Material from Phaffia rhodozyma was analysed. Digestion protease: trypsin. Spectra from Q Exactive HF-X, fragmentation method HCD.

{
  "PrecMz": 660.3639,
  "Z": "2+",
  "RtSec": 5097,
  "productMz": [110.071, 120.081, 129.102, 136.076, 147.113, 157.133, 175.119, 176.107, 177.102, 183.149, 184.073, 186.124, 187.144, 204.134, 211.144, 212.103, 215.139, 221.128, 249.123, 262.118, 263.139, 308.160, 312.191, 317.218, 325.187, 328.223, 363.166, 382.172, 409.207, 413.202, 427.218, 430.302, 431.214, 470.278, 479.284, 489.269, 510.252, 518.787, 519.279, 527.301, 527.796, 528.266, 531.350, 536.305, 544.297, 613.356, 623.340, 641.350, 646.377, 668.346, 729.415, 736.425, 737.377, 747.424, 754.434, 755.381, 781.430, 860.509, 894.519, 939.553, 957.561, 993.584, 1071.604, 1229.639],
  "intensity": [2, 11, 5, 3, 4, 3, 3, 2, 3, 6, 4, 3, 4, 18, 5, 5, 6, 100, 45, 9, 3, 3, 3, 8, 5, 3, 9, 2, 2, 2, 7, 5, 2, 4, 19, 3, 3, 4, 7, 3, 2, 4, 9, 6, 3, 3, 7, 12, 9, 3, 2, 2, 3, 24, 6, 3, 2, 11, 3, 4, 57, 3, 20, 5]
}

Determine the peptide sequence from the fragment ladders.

The uncharged mass of the precursor at m/z 660.3639 (2+) is 1318.713 Da.

Here is the y series, read from the C-terminus and starting from water plus a proton (19.018):
y1 147.113: +128.095 = K
y2 204.134: +57.021 = G
y3 317.218: +113.084 = L/I
y4 430.302: +113.084 = L/I
y5 531.350: +101.048 = T
y6 646.377: +115.027 = D
y7 747.424: +101.047 = T
y8 860.509: +113.085 = L/I
y9 957.561: +97.052 = P
y10 1071.604: +114.043 = N
Last y ion to MH+: 248.12 = a mass that would fit F + T

b series | from N-terminus | start H+ (1.007):
b2 249.123: +248.116 = a mass that would fit F + T
b3 363.166: +114.043 = N

What the steps support is <gap 248.116>NPLTDTLLGK; they leave the rest open. Any L could be I.

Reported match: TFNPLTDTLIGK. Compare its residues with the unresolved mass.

The gap of 248.116 is TF, calculated 248.116.
The peptide's calculated mass is 1318.713 Da.

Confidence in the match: firm
Identified fragments:
Imm-F 120.081
y1-H2O 129.102
y1 147.113
int PL-CO 183.149
y2-H2O 186.124
int LT-CO 187.144
y2 204.134
int PL 211.144
int NP 212.103
int LT 215.139
a2 221.128
b2 249.123
int FN 262.118
int PLT 312.191
y3 317.218
int NPL 325.187
int TLI 328.223
b3 363.166
int PLTD 427.218
y4 430.302
int LTDT 431.214
y9-H2O^2 470.278
y9^2 479.284
y10-H2O^2 527.301
y10-NH3^2 527.796
int PLTDT 528.266
y5 531.350
y10^2 536.305
int PLTDTL 641.350
y6 646.377
y7-H2O 729.415
y7 747.424
y8 860.509
y9-H2O 939.553
y9 957.561
y10 1071.604